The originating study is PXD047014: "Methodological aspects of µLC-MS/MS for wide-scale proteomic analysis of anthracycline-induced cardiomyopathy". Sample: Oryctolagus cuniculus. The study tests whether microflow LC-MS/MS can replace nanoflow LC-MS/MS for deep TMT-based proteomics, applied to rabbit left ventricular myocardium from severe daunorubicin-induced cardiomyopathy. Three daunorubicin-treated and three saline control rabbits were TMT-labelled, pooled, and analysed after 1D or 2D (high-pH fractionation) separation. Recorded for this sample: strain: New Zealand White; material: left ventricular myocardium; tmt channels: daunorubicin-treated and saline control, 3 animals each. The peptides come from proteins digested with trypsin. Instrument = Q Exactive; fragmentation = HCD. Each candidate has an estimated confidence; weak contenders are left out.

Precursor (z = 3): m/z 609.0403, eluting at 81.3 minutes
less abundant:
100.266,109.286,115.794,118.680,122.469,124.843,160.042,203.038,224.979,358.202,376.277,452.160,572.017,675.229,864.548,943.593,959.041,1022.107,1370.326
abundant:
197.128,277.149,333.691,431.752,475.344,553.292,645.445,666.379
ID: [TMT6plex]-EGHLPVVEFLVK[TMT6plex] (0.99)
Modifications: a TMT 6/10/11-plex tag on the N-terminus and a TMT 6/10/11-plex tag on K12
Chemical formula: C81[13C]8H143N17[15N]2O21
Calculated mass: 1824.0915 Da
Precursor error: +4.1 ppm
Intensity explained: 45%
Bonds covered: 6 of 11
Measured neutral mass: 1824.099 Da
Order not shown by the fragments: E1-H3, P5-V6, E8-L10
Peak annotations: 197.128: internal-PV, 277.149: b3^2, 333.691: b4^2, 376.277: y1, 431.752: b6^2, 475.344: y2, 553.292: b3, 666.379: b4, 864.548: y5